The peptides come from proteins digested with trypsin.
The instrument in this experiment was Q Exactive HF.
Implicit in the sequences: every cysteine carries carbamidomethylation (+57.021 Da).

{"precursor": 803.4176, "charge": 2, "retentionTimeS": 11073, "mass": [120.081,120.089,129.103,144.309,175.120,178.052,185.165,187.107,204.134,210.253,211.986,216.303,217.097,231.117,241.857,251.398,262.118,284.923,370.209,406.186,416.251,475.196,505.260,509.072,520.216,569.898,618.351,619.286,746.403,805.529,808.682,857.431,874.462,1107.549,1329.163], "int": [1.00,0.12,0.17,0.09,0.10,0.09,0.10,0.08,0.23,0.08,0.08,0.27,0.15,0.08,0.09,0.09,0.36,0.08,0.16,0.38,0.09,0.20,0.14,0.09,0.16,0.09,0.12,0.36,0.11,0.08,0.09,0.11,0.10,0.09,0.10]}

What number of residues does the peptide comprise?
A total of 14 residues.

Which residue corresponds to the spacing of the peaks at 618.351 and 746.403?
The match is glutamine (Q): gap 128.052, residue mass 128.059.

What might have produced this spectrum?
[-17.0265]-QFFNVIQQLVSDGK
Match confidence: 0.99
Could also be: nothing close

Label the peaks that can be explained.
  204.134 y2
  505.260 y5
  618.351 y6
  746.403 y7
  874.462 y8
  520.216 b4
  619.286 b5
  129.103 y1-H2O
  187.107 y2-NH3
  857.431 y8-NH3
  262.118 int. FN
  370.209 int. IQQ
  120.081 imm. F

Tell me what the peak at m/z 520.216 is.
The peak at m/z 520.216 is b4: the first 4 residues (QFFN), charge 1+.

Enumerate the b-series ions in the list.
b4 and b5.

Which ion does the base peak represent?
You are looking at imm. F at m/z 120.081, which corresponds to the immonium ion of phenylalanine.

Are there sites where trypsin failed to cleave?
None were missed.